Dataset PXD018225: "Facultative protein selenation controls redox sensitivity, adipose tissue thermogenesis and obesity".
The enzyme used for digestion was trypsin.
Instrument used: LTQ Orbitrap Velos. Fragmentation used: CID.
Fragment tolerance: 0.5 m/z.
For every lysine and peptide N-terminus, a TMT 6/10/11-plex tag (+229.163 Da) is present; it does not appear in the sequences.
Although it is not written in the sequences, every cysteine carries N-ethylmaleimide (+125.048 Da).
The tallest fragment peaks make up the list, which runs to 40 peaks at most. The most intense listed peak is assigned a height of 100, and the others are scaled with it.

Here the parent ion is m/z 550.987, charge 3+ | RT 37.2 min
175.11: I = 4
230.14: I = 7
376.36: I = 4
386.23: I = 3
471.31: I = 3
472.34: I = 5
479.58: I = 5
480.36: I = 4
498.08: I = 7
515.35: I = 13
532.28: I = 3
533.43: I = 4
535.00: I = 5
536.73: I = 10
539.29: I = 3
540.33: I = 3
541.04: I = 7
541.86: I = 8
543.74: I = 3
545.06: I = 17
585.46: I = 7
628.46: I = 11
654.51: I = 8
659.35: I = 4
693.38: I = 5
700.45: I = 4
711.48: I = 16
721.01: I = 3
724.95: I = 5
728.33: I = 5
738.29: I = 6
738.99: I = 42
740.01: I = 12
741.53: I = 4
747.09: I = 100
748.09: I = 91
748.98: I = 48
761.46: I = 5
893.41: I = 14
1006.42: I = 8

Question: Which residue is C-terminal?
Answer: Arginine, R.

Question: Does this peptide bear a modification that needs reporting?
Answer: No, there is none to report.

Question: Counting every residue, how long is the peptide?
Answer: Residues: 9.

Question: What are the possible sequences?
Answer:
1. NCSSFLIKR, probability 99%

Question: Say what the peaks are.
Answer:
- y1, 175.11
- y2-NH3, 515.35
- y2, 532.28
- y7 2+, 540.33
- p-H2O 3+, 545.06
- y3-NH3, 628.46
- y8 2+, 654.51
- b3, 659.35
- b4-H2O, 728.33
- b8 2+, 738.99
- y4-NH3, 741.53
- b5, 893.41
- b6, 1006.42

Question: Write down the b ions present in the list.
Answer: b3, b5, b6 and b8.

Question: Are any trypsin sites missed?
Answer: Yes: after K8 (1 in all).

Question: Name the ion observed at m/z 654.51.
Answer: Assignment for m/z 654.51: y8 2+, i.e. the last 8 residues (CSSFLIKR), charge 2+.

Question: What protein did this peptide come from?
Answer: Large ribosomal subunit protein eL28 (Rpl28, P41105), residues 12 to 20.